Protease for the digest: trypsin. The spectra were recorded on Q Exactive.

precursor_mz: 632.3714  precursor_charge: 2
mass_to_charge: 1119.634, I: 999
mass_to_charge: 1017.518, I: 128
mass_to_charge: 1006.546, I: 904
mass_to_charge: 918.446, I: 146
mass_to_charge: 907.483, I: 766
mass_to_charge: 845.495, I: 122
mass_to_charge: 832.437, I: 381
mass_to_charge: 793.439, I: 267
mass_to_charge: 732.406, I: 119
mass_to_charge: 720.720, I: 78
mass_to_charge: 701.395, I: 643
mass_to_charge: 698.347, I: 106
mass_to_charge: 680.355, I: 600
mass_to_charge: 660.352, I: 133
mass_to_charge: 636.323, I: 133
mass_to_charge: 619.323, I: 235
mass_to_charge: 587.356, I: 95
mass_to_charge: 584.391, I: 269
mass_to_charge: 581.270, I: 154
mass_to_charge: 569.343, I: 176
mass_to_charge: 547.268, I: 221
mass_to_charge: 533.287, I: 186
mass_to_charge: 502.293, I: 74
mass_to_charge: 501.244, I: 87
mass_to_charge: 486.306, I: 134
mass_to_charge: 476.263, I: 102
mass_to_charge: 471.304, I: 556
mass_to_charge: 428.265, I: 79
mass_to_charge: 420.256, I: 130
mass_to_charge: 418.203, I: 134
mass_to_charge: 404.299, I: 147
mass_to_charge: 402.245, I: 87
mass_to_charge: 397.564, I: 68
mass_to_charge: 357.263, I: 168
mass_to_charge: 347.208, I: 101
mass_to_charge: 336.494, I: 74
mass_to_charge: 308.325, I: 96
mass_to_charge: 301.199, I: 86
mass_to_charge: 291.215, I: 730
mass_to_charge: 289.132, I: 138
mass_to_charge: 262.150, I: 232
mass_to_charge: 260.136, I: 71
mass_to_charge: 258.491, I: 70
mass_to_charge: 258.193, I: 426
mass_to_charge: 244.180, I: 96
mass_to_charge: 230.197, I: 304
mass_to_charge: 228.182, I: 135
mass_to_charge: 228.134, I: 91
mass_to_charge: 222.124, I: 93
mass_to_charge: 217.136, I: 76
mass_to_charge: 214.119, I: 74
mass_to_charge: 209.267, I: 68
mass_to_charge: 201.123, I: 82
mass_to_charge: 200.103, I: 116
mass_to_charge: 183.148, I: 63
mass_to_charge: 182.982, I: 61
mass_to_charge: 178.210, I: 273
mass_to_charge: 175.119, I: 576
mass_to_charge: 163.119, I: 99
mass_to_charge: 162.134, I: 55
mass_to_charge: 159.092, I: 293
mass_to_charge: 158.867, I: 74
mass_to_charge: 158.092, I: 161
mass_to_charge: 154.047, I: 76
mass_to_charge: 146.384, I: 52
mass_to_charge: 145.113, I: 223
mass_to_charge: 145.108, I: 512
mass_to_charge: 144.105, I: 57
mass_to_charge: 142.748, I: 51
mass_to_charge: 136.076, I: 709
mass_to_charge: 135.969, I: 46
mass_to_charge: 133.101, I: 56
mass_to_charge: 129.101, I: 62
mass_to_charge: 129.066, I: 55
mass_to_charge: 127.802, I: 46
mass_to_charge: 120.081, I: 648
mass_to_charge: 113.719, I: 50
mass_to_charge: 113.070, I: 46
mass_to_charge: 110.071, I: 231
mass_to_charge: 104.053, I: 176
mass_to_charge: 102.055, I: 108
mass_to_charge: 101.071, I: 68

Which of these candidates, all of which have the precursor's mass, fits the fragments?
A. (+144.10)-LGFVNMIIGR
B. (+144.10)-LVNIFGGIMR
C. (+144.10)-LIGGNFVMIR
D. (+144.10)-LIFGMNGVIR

Answer: B
Per candidate, the matched b and y ions number 3 for A, 12 for B, 4 for C and 3 for D.

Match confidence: firm, 99%
Peak identities:
175.119,y1
476.263,y4
533.287,y5
680.355,y6
793.439,y7
907.483,y8
1006.546,y9
258.193,b1
357.263,b2
471.304,b3
584.391,b4
845.495,b7
158.092,y1-NH3
289.132,y2-NH3
230.197,a1
228.134,internal-GGI
104.053,immonium M
120.081,immonium F
145.108,intact tag